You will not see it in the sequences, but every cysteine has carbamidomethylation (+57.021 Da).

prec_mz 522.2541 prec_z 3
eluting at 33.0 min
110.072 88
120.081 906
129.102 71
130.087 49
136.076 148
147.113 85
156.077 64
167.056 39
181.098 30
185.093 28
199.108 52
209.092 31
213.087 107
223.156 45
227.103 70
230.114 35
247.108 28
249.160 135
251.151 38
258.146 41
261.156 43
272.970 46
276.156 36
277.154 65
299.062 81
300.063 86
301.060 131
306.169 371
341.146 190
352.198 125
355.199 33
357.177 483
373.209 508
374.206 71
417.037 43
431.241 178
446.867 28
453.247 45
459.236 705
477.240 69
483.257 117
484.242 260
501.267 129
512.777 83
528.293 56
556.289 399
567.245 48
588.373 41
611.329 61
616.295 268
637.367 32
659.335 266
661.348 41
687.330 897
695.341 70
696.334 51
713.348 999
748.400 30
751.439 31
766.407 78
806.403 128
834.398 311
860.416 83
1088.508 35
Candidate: EPLHPMFPDQPEK (99%)
Calculated monoisotopic mass: 1563.7392 Da
Precursor mass error: +0.8 ppm
Protein match: Dystrobrevin alpha (DTNA, Q9Y4J8)
Protein positions: 314-326
What each peak is:
110.072,H immonium
120.081,F immonium
129.102,y1-H2O
130.087,y1-NH3
147.113,y1
185.093,internal PD-CO
199.108,a2
209.092,b2-H2O
213.087,internal PD
223.156,internal LH-CO
227.103,b2
251.151,internal LH
258.146,y2-H2O
276.156,y2
341.146,internal PDQ
355.199,y3-H2O
357.177,y6++
373.209,y3
459.236,b4-H2O
483.257,y4-H2O
484.242,y4-NH3
501.267,y4
556.289,b5-H2O
567.245,internal PDQPE
616.295,y5
687.330,b6-H2O
695.341,y6-H2O
713.348,y6
834.398,b7-H2O
860.416,y7
1088.508,y9

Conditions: The material is from Homo sapiens. Enzymatic digestion was performed using trypsin. The technique used to fragment the peptides was HCD.